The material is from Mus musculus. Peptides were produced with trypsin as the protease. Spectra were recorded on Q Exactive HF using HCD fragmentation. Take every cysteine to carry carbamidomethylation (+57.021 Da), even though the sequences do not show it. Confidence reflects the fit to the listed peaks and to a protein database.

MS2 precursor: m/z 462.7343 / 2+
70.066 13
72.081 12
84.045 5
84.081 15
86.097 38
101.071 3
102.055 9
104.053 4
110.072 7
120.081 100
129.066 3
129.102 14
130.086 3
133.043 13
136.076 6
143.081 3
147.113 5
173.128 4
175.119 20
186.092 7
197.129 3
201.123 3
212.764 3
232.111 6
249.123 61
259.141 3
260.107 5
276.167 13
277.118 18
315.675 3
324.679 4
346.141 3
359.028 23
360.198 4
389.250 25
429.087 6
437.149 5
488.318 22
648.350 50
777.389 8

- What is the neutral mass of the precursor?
  Take the m/z, subtract 1.00728, multiply what remains by 2, and you get 923.454 Da.

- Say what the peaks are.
  120.081  imm. F
249.123  a2
648.350  y5
86.097  imm. L/I
389.250  y3
488.318  y4
175.119  y1
277.118  b2
133.043  imm. C(cam)
276.167  y2
72.081  imm. V
102.055  imm. E
777.389  y6
232.111  int CV-28
84.045  imm. E-18
437.149  b3
260.107  int CV
324.679  y5^2
259.141  y2-17
315.675  y5-18^2

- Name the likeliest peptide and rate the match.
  {"FECVLTR": "99%"}

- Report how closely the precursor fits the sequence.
  The calculated m/z is 462.7340, so the error is +0.6 ppm.

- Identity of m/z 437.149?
  The peak at m/z 437.149 is the ion b3, which here means the first 3 residues (FEC), charge 1+.

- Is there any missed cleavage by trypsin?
  There are none.